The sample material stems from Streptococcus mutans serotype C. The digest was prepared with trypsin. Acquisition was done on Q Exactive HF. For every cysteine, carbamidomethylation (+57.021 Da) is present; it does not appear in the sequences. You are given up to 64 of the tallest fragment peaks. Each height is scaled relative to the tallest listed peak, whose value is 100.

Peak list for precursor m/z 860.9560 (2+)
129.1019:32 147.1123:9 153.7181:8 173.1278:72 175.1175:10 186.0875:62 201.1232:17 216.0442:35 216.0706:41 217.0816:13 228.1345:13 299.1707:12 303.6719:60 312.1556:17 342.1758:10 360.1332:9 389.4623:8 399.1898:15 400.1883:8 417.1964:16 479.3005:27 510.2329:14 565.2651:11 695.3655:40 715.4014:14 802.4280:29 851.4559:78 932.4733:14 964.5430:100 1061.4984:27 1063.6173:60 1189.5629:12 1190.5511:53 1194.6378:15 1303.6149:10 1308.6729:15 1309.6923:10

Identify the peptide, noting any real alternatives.
ANLNNMVIGVSEGFKK 99%

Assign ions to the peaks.
y9 at 964.5430, y8 at 851.4559, b2 at 186.0875, y10 at 1063.6173, y6 at 695.3655, y1-18 at 129.1019, y4 at 479.3005, y11 at 1194.6378, y12 at 1308.6729, b5-17 at 510.2329, int. NL at 228.1345, int. SE at 217.0816, b3 at 299.1707, int. NLN at 342.1758, y1 at 147.1123, int. NNM at 360.1332

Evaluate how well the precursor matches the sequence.
Error -0.2 ppm vs. calculated m/z 860.9562.